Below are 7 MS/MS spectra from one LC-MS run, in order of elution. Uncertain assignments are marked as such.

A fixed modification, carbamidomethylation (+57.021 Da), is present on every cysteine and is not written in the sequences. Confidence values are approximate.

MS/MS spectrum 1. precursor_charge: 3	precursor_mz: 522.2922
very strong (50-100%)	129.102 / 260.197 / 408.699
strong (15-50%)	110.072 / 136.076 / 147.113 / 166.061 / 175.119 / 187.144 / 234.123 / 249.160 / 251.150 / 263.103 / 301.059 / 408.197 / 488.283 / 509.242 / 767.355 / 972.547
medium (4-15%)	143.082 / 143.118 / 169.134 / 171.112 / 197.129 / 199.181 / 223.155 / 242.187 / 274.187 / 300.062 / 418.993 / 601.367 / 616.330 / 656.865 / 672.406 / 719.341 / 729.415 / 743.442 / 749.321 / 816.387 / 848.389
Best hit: unidentified

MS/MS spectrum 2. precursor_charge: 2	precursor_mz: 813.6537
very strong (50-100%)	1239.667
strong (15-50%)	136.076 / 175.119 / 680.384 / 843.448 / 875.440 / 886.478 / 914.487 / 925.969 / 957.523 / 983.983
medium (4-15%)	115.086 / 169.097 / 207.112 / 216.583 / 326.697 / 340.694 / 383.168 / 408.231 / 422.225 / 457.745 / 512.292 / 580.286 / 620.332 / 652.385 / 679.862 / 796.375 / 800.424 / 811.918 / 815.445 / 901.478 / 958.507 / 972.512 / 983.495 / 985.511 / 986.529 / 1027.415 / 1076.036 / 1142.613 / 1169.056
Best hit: unknown

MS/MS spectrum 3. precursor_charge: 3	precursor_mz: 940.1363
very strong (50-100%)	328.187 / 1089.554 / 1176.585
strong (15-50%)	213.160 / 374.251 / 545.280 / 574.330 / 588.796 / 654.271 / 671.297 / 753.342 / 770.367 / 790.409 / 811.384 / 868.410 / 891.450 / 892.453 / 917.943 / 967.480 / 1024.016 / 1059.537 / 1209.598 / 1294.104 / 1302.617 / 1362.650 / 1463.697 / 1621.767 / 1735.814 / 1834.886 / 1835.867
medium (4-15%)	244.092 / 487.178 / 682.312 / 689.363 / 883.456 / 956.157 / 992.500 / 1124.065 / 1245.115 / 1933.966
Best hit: none found

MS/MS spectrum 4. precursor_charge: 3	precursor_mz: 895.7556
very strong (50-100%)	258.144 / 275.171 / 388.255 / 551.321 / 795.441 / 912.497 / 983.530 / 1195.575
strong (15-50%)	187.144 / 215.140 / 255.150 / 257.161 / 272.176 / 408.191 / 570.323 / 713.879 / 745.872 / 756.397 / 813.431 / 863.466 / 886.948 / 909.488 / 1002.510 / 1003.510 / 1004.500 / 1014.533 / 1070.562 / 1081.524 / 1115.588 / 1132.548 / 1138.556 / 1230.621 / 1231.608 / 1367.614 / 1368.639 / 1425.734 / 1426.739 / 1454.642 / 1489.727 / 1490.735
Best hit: no peptide assigned
Part of the spectrum fits: KVGVGEWGVASCSGDGGGDNPFYIQK [z=3] - y2 275.171, y3 388.255, y4 551.321, b6 570.323, y6 795.441, y7 909.488, b9 912.497, b10 983.530, b11 1070.562, y9 1081.524, y10 1138.556, y11 1195.575, y13 1367.614

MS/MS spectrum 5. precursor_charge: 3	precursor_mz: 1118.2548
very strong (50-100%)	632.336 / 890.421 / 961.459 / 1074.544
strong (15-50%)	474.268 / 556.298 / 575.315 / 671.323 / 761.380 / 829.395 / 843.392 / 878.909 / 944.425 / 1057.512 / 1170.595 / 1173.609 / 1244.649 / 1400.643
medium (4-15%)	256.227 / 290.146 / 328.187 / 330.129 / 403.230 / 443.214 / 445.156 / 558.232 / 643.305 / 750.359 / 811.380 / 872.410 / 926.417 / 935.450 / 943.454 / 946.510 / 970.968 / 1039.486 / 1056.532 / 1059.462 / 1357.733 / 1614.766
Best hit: no reliable match

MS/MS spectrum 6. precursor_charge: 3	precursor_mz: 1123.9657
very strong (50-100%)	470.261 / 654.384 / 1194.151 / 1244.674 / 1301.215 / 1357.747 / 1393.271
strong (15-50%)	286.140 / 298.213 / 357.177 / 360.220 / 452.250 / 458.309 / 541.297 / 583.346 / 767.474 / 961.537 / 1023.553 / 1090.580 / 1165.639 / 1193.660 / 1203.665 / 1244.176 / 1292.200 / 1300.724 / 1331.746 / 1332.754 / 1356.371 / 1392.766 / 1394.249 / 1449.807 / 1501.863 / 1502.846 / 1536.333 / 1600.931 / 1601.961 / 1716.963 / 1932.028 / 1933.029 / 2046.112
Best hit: unidentified
Part of the spectrum fits: AILGDIAILTGGQVISEDVGLKLESTSLDLLGR [z=3] - b3 298.213, y4 458.309, b5 470.261, b6 583.346, b7 654.384, y9 961.537, y10 1090.580, y11 1203.665, y12 1331.746, y14 1501.863, y15 1600.931, y18 1932.028

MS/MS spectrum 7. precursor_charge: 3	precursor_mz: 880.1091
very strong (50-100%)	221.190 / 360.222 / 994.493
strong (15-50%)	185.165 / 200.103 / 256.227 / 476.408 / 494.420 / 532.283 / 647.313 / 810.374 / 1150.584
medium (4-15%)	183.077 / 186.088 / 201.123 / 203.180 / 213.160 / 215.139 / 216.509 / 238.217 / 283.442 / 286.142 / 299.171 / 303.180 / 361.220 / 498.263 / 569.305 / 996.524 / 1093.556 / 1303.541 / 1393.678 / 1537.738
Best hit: no reliable match

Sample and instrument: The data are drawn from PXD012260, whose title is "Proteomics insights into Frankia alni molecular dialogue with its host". The sample analysed here came from Frankia alni ACN14a. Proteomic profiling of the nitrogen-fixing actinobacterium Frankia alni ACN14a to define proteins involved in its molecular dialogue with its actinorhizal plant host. Recorded for this sample: strain: ACN14a. The digesting enzyme was trypsin. These spectra were measured on Q Exactive.